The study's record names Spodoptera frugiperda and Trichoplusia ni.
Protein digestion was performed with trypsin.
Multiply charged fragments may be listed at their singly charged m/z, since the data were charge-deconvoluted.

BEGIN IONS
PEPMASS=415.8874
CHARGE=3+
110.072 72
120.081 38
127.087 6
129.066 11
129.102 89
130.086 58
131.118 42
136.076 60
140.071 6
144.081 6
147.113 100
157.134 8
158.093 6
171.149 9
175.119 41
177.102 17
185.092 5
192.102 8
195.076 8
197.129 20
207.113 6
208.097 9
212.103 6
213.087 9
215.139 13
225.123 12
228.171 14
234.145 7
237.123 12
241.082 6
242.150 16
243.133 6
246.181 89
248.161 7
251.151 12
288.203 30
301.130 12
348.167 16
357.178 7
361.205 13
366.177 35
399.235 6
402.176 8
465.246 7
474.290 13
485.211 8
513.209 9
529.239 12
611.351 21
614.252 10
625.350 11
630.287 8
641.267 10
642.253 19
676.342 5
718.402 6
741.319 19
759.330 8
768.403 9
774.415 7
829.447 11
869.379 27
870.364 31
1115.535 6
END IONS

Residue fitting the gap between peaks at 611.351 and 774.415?
A difference of 163.064 is observed; it matches tyrosine (Y), residue mass 163.063.

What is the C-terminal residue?
Lysine (K).

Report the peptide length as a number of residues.
10 amino acid residues.

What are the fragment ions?
147.11 (y1 +K) | 246.18 (y2 +V) | 361.21 (y3 +D) | 474.29 (y4 +L) | 611.35 (y5 +H) | 774.42 (y6 +Y) | 242.15 (b2 +LQ) | 129.10 (y1-H2O) | 130.09 (y1-NH3) | 228.17 (y2-H2O) | 1115.54 (y9-NH3) | 225.12 (b2-NH3) | 366.18 (internal HLD) | 402.18 (internal TYH) | 465.25 (internal HLDV) | 529.24 (internal YHLD) | 110.07 (imm(H)) | 136.08 (imm(Y))

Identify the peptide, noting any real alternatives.
LQETYHLDVK
Certainty: 99%
Other candidates: none found

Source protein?
procollagen-proline 4-dioxygenase (LOC118282117, A0A2H1V446, Spodoptera frugiperda), residues 143 to 152.

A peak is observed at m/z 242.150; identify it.
m/z 242.150 is identified as b2, representing the first 2 residues (LQ), charge 1+.